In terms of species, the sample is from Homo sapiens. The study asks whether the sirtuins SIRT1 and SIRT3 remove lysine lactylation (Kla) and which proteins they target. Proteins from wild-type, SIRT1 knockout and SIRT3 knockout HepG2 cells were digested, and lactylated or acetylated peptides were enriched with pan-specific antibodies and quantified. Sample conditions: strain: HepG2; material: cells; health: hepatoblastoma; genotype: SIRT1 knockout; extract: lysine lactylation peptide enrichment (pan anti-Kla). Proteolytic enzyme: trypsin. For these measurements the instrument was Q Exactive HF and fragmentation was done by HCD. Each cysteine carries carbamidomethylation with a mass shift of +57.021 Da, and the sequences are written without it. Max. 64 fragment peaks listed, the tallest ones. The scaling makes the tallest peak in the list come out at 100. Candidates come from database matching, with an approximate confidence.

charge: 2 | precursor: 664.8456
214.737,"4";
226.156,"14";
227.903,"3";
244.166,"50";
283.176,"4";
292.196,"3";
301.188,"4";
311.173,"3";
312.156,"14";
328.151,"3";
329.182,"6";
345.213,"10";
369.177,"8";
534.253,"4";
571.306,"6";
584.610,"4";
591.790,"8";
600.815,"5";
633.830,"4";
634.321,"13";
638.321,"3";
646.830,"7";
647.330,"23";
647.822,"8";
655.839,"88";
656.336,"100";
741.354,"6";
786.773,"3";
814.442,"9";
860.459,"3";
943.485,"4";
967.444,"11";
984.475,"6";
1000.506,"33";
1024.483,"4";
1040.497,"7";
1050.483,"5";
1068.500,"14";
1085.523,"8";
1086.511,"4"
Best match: QK(lac)GESRPETPK
Probability: 0.75
Peaks accounted for: 656.34 -> parent-NH3^2+, 655.84 -> parent-H2O^2+, 244.17 -> y2, 1000.51 -> y9, 226.16 -> y2-H2O, 312.16 -> b2-NH3, 1068.50 -> b9-NH3, 967.44 -> b8-NH3, 345.21 -> y3, 814.44 -> y7, 1085.52 -> b9, 591.79 -> b10^2+, 369.18 -> b3-NH3, 329.18 -> b2, 741.35 -> b6-NH3, 571.31 -> y5, 984.48 -> b8, 600.82 -> y10^2+, 943.49 -> y8, 301.19 -> a2, 311.17 -> b2-H2O, 328.15 -> int PET